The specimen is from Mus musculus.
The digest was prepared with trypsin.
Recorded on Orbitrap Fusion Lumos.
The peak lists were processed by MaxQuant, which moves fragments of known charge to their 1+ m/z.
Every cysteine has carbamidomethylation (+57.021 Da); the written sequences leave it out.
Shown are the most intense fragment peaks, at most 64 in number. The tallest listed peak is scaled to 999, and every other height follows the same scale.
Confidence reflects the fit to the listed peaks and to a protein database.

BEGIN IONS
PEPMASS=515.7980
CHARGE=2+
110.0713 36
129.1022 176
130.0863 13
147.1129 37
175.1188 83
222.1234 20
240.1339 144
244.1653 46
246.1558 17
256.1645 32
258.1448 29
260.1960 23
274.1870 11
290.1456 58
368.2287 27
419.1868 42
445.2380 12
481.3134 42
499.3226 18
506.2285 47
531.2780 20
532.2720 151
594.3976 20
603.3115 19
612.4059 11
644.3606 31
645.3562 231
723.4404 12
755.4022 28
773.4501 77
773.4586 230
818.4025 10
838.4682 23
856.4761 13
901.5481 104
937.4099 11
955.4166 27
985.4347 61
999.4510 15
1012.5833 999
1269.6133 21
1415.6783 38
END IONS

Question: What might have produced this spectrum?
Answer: EKKLLEDR
Match confidence: high

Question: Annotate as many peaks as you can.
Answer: 175.1188 = y1 | 290.1456 = y2 | 419.1868 = y3 | 532.2720 = y4 | 645.3562 = y5 | 773.4501 = y6 | 901.5481 = y7 | 258.1448 = b2 | 499.3226 = b4 | 612.4059 = b5 | 856.4761 = b7 | 240.1339 = b2-H2O | 368.2287 = b3-H2O | 481.3134 = b4-H2O | 594.3976 = b5-H2O | 723.4404 = b6-H2O | 838.4682 = b7-H2O

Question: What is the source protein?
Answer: Myosin-9 (Myh9, Q8VDD5), residues 993 to 1000.